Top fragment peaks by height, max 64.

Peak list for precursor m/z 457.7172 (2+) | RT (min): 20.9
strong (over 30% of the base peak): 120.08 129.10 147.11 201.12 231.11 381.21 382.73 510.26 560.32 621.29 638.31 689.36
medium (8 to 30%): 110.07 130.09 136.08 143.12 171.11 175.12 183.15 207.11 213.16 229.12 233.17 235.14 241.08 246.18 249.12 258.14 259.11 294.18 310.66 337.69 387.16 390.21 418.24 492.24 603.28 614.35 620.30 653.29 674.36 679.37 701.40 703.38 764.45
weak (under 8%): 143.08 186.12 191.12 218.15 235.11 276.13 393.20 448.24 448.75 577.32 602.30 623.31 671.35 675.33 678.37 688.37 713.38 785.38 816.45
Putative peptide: EFQESFK (firm)
Precursor error: +1.9 ppm
Share of listed intensity explained: 39%
Bonds covered: 6 of 6
Source protein: Microtubule-actin cross-linking factor 1, isoforms 1/2/3/4 (Macf1, Q9QXZ0)
Residues the ladder does not order: none
Assigned peaks:
| m/z | ion |
|---|---|
| 147.11 | y1 |
| 294.18 | y2 |
| 381.21 | y3 |
| 510.26 | y4 |
| 638.31 | y5 |
| 785.38 | y6 |
| 393.20 | y6++ |
| 129.10 | y1-H2O |
| 130.09 | y1-NH3 |
| 492.24 | y4-H2O |
| 620.30 | y5-H2O |
| 621.29 | y5-NH3 |
| 310.66 | y5-H2O++ |
| 259.11 | b2-H2O |
| 387.16 | b3-H2O |
| 249.12 | a2 |
| 120.08 | immonium F |

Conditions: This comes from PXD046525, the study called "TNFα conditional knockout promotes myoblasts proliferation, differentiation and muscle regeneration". The sample was sourced from Mus musculus. Protease used: trypsin. The mass spectrometer used was Orbitrap Exploris 480, with HCD as the fragmentation method.